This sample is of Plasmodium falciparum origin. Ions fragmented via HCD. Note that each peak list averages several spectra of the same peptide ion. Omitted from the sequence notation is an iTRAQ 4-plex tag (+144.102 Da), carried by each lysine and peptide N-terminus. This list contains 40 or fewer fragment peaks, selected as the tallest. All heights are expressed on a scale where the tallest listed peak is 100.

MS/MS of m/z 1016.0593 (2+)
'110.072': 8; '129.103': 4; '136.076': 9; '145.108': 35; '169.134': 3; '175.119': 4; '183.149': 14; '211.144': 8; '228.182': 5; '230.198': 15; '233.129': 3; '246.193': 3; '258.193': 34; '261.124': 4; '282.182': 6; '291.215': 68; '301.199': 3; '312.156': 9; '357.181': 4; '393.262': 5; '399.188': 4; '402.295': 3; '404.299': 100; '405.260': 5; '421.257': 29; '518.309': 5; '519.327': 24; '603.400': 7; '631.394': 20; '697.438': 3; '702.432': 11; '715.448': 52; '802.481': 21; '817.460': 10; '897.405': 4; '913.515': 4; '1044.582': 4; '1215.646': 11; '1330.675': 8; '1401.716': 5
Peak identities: Imm-Y 136.08 | tag ion 145.11 | PI-CO internal 183.15 | PI internal 211.14 | a1 230.20 | YP-CO internal 233.13 | b1 258.19 | YP internal 261.12 | PIA internal 282.18 | y1 291.22 | PVD internal 312.16 | a2 393.26 | SPVD internal 399.19 | y2 404.30 | b2 421.26 | b3 518.31 | y3 519.33 | a4 603.40 | b4 631.39 | y5-H2O 697.44 | b5 702.43 | y5 715.45 | y6 802.48 | y7-NH3 913.52 | y8 1044.58 | y10 1215.65
Match: LYPIANGNNQSPVDIK
Confidence in the match: 99%
Theoretical neutral mass: 2030.1040 Da; Explained intensity: 88%; Order taken from the database: G7-N8, N9-Q10, P12-V13